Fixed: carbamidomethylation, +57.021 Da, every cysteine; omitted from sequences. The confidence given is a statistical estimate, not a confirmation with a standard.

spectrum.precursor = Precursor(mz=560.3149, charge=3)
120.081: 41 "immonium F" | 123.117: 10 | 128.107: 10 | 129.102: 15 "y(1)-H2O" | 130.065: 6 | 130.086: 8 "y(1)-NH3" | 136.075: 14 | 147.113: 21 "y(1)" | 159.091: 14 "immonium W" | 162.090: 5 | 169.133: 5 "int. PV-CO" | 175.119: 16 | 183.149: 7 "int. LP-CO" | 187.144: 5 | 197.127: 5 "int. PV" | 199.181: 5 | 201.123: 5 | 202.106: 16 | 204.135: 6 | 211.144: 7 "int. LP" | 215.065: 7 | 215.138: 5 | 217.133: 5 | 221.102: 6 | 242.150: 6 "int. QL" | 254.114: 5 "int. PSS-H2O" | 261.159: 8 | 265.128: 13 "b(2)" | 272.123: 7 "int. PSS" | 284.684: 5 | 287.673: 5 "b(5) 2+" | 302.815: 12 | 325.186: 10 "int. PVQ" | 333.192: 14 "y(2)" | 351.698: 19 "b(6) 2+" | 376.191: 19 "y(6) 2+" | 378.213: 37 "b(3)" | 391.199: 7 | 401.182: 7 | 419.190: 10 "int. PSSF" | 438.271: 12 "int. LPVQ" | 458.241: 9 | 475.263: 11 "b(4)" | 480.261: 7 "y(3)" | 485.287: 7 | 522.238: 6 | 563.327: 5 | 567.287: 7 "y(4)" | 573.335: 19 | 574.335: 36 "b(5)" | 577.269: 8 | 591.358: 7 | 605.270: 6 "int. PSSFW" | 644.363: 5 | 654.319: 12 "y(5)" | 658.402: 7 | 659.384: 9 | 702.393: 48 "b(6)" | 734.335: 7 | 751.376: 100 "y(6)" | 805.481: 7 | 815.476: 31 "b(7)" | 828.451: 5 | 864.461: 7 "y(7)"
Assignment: (+26.02)-THLPVQLLPSSFWK 0.85
Mods: an acetaldehyde adduct on the N-terminus
Backbone bonds with an ion: 12 of 13
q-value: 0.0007
Protein: Sulfotransferase 1 family member D1 (Sult1d1, Q3UZZ6)
Protein's organism: Mus musculus
Measured neutral mass: 1677.923 Da

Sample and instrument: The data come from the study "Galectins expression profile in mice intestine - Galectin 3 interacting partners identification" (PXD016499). The sample was taken from Mus musculus. Sample conditions: strain: C57BL/6; material: jejunum enterocytes. Proteins were subjected to digestion with trypsin. These are HCD spectra.